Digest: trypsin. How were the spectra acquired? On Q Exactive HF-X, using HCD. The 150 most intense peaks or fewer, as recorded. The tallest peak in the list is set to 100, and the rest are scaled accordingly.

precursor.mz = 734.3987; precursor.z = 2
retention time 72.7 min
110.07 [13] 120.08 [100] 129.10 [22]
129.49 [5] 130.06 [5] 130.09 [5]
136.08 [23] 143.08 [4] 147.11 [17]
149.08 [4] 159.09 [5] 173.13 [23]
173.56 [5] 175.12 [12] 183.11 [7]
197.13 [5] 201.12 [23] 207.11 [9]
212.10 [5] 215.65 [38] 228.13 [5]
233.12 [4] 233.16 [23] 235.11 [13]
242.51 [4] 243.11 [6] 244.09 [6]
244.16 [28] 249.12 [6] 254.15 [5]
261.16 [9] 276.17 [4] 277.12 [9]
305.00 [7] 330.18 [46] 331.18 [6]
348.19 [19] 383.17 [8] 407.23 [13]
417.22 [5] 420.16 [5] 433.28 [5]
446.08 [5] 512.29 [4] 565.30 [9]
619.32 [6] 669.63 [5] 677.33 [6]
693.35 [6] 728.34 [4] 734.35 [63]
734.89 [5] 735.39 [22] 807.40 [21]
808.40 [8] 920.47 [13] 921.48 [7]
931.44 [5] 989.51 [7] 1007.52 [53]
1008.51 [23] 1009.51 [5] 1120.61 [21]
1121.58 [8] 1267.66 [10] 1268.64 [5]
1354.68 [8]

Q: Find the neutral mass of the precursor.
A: The calculation (m/z − 1.00728) × 2 returns 1466.783 Da.

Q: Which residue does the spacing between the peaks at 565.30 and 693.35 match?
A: Gap of 128.05 observed, consistent with residue mass 128.06 for glutamine (Q).

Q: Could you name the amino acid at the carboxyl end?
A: The residue is lysine (K).

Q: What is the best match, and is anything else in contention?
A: ISFLSLNQGTYPK, almost certain, 99%

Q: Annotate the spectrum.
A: 120.08 -> Imm-F | 129.10 -> y1-H2O | 130.09 -> y1-NH3 | 136.08 -> Imm-Y | 147.11 -> y1 | 173.13 -> a2 | 183.11 -> b2-H2O | 201.12 -> b2 | 207.11 -> int(SF-CO) | 228.13 -> int(LN) | 233.16 -> int(FL-CO) | 235.11 -> int(SF) | 243.11 -> int(NQ) | 244.16 -> y2 | 261.16 -> int(FL) | 330.18 -> b3-H2O | 331.18 -> b3-H2O M+1 | 348.19 -> b3 | 407.23 -> y3 | 565.30 -> y5 | 693.35 -> y6 | 807.40 -> y7 | 808.40 -> y7 M+1 | 920.47 -> y8 | 921.48 -> y8 M+1 | 989.51 -> y9-H2O | 1007.52 -> y9 | 1008.51 -> y9 M+1 | 1009.51 -> y9 M+2 | 1120.61 -> y10 | 1267.66 -> y11 | 1354.68 -> y12

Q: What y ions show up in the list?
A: y1, y2, y3, y5, y6, y7, y8, y9, y10, y11 and y12.

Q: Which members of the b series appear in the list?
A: b2 and b3.

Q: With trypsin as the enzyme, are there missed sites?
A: Zero.